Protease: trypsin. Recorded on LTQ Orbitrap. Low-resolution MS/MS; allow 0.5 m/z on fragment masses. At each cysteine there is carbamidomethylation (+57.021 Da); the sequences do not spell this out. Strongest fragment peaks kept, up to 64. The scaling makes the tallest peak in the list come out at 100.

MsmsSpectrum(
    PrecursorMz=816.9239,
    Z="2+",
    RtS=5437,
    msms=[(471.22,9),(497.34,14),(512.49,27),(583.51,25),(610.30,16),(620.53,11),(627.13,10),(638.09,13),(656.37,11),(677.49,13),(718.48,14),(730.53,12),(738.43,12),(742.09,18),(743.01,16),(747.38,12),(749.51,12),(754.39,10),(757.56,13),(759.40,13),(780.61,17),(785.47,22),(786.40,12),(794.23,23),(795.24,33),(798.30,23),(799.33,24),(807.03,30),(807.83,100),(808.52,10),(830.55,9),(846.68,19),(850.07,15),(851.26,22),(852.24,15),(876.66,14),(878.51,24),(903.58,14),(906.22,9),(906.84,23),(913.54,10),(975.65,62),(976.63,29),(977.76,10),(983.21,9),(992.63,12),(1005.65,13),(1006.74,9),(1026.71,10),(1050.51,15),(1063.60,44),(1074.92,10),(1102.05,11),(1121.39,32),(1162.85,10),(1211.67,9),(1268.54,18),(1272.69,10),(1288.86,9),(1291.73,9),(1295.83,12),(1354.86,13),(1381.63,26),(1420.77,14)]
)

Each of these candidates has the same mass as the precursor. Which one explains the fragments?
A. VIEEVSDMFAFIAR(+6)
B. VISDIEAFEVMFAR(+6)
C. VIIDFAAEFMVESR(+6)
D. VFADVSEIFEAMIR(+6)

The peptide is VIEEVSDMFAFIAR(+6) (A). How many b and y ions does each candidate match? 14 for A, 4 for B, 5 for C and 1 for D.

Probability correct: 0.99
Annotation: y4 512.49, y5 583.51, y6 730.53, y9 1063.60, y10 1162.85, y11 1291.73, y12 1420.77, b4 471.22, b8 903.58, b9 1050.51, b10 1121.39, b11 1268.54, b12 1381.63, b7-H2O 754.39, prec-H2O^2+ 807.83